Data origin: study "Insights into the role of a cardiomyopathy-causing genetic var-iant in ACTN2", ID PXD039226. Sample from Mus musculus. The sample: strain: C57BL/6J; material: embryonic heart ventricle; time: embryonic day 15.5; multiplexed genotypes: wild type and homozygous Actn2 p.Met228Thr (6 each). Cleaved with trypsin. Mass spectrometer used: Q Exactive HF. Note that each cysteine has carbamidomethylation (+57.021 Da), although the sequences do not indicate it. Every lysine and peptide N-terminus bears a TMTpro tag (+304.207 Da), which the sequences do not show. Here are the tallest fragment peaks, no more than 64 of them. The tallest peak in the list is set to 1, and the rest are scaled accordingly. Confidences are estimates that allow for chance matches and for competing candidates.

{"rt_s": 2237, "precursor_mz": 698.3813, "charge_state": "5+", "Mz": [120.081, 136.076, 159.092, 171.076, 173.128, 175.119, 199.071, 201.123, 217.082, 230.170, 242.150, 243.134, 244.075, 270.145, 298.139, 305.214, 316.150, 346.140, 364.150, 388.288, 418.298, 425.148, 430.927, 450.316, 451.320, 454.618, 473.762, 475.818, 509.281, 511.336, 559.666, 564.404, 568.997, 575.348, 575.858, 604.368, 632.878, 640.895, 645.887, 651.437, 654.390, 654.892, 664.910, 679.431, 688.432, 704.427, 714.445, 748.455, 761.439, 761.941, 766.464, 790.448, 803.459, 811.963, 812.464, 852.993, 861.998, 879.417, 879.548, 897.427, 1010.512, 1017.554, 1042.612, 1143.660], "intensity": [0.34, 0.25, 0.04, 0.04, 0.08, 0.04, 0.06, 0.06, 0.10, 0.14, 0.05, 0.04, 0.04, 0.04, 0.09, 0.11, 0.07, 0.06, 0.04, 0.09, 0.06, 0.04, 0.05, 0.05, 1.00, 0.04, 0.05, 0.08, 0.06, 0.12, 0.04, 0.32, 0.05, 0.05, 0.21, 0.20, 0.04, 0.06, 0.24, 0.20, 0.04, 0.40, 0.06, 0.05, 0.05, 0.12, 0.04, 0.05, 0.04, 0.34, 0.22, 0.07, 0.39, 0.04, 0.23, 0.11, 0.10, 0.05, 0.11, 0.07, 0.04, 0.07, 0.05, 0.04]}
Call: KVNAEGTVDTVFSEVCTYLDSLK
Confidence in the match: 99%
PTMs: only the fixed ones
Monoisotopic mass: 3486.8738 Da
Mass error: -1.0 ppm
Share of listed intensity explained: 78%
Order not fixed by the main ion series: K1-N3, F12-C16
Labelled peaks: 451.320 [y(1)+]; 654.892 [b(7)++]; 803.459 [b(10)-H2O++]; 120.081 [imm F]; 761.941 [b(9)++]; 564.404 [y(2)+]; 136.076 [imm Y]; 645.887 [b(7)-H2O++]; 812.464 [b(10)++]; 766.464 [y(4)+]; 575.858 [b(5)++]; 651.437 [y(3)+]; 604.368 [b(6)++]; 704.427 [b(8)++]; 511.336 [b(4)++]; 879.548 [y(5)+]; 852.993 [b(11)-H2O++]; 305.214 [intact tag]; 217.082 [internal DT]; 861.998 [b(11)++]; 298.139 [internal TVD-H2O]; 475.818 [b(3)++]; 173.128 [internal TV-CO]; 316.150 [internal TVD]; 346.140 [internal FSE-H2O]; 199.071 [internal DT-H2O]; 201.123 [internal TV]; 748.455 [y(4)-H2O+]; 1042.612 [y(6)+]; 425.148 [internal CTY]; 1143.660 [y(7)+]; 364.150 [internal FSE]